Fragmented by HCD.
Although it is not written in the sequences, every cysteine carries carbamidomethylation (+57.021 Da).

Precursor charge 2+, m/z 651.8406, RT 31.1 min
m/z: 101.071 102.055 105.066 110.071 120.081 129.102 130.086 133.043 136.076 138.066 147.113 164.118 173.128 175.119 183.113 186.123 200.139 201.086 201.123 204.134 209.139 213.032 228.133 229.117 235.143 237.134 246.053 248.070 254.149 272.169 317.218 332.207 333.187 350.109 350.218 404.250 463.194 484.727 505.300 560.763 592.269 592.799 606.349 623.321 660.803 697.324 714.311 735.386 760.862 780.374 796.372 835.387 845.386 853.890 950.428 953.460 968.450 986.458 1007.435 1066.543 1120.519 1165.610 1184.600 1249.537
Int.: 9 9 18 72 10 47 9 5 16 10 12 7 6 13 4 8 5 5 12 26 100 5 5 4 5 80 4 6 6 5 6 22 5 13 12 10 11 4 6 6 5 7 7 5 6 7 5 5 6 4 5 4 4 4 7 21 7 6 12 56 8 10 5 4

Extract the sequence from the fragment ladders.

Given a precursor m/z of 651.8406 and a charge of 2+, the neutral mass equals 1301.667 Da.

y series from the C-terminal end, starting value H2O + H+ (19.018):
y1 147.113: +128.095 = K
y2 204.134: +57.021 = G
y3 317.218: +113.084 = L/I
y4 404.250: +87.032 = S
y5 505.300: +101.050 = T
y6 606.349: +101.049 = T
y7 735.386: +129.037 = E
y9 953.460: +218.074 = perhaps A + M(+15.99), or M + S (order unknown)
y10 1066.543: +113.083 = L/I
y11 1165.610: +99.067 = V
MH+ minus the last y ion: 137.06 = H

b series read N-terminus first; origin at a proton (1.007):
b2 237.134: +236.127 = perhaps H + V (order unknown)
b3 350.218: +113.084 = L/I
b ion 986.458: +636.240 = a stretch of undetermined residues
Whole peptide (MH+, less water) minus the last b ion: 298.21 = a stretch of undetermined residues

So far the sequence reads HVL<gap 218.074>ETTSLGK, with masses in place of the unread parts. Mass does not tell L from I, so L stands for either.

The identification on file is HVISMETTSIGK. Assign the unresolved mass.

- SM: calculated 218.073, observed 218.074
Its calculated mass is 1301.665 Da, and the precursor gives 1301.667.

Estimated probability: 99%
Ions assigned:
mz,ion
102.055,imm. E
110.071,imm. H
129.102,y1-18
130.086,y1-17
147.113,y1
173.128,internal-IS-28
183.113,internal-IS-18
186.123,y2-18
201.123,internal-IS
204.134,y2
209.139,a2
237.134,b2
317.218,y3
332.207,b3-18
350.218,b3
404.250,y4
484.727,b9-18^2+
505.300,y5
606.349,y6
735.386,y7
780.374,b7-18
953.460,y9
968.450,b9-18
986.458,b9
1066.543,y10
1165.610,y11